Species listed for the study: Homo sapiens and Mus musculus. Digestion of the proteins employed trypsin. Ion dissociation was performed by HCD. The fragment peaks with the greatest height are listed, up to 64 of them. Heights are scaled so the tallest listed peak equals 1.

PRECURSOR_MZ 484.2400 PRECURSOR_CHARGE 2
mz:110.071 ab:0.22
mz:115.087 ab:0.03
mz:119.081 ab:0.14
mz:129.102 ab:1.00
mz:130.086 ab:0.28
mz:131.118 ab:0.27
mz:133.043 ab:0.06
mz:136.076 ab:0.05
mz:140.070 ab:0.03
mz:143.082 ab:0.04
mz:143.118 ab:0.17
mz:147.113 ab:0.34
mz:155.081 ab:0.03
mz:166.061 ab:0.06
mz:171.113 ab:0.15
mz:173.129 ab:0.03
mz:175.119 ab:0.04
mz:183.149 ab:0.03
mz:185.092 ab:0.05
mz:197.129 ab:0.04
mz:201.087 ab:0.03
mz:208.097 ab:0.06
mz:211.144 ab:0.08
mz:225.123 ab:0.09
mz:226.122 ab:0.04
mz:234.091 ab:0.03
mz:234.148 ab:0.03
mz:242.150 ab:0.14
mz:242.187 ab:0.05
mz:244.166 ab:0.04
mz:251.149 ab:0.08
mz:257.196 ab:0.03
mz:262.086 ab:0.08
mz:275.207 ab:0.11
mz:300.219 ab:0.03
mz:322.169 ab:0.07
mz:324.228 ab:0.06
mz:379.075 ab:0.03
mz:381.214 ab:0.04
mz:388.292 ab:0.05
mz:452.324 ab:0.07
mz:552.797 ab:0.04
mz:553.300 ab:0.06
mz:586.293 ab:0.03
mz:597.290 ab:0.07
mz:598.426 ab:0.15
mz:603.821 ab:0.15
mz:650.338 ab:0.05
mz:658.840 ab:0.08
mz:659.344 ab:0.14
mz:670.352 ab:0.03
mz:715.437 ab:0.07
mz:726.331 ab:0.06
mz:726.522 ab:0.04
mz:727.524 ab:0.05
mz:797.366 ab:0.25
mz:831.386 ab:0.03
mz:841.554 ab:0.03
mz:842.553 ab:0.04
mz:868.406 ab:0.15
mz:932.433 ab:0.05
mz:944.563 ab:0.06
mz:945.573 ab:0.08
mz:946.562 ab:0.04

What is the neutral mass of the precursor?
With 1.00728 as the proton mass, (m/z − 1.00728) × 2 = 966.465 Da.

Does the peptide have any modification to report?
No, none.

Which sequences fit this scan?
VAAETDFSK
P(correct): 99%

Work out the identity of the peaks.
129.102 (y1-H2O+); 130.086 (y1-NH3+); 143.118 (a2+); 147.113 (y1+); 171.113 (b2+); 234.148 (y2+); 242.150 (b3+); 381.214 (y3+); 597.290 (y5+); 726.331 (y6+); 797.366 (y7+); 868.406 (y8+)

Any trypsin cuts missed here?
There are none.

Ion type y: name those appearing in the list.
y1, y2, y3, y5, y6, y7 and y8.